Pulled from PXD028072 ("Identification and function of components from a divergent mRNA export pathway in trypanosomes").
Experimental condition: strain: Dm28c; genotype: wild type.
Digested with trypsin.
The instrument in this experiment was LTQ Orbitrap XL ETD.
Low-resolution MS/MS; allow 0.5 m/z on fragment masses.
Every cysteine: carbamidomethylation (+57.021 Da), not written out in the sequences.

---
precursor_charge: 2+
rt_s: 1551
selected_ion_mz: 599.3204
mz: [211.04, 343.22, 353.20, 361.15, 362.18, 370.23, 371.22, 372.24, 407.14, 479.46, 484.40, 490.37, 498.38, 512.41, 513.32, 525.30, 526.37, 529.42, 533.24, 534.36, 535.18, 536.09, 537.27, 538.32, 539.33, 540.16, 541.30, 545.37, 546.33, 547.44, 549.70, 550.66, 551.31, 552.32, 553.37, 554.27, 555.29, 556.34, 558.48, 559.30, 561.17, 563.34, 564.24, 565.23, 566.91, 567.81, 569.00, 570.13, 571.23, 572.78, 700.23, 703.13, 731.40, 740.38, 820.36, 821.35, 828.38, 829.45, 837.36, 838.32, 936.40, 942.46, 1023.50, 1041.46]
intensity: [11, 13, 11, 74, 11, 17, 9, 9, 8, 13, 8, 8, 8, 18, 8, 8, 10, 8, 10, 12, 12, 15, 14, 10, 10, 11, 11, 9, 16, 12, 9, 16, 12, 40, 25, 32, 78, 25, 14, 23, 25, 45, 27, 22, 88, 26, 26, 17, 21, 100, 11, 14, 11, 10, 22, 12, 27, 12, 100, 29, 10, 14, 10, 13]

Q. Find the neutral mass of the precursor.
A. Using (m/z − 1.00728) × 2, the mass is 1196.626 Da.

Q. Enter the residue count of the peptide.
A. Number of residues: 11.

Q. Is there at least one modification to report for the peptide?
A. No, nothing to report.

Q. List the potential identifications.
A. RVNPPTGDVSR (99%)

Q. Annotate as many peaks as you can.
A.
361.15	y3
533.24	y5
731.40	y7
828.38	y8
942.46	y9
1041.46	y10
370.23	b3
837.36	b8
936.40	b9
1023.50	b10
353.20	b3-17
546.33	b5-18
820.36	b8-17
362.18	y3+i
821.35	b8-17+i
829.45	y8+i
838.32	b8+i

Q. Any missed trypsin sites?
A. Missed cleavages: 1; C-terminal to R1.

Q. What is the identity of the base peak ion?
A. m/z 837.36 is identified as b8, representing the first 8 residues (RVNPPTGD), charge 1+.

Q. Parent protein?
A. DNA topoisomerase 2 (TOP2, P30190), residues 1120 to 1130 (not unique: other genes encoding it, 2).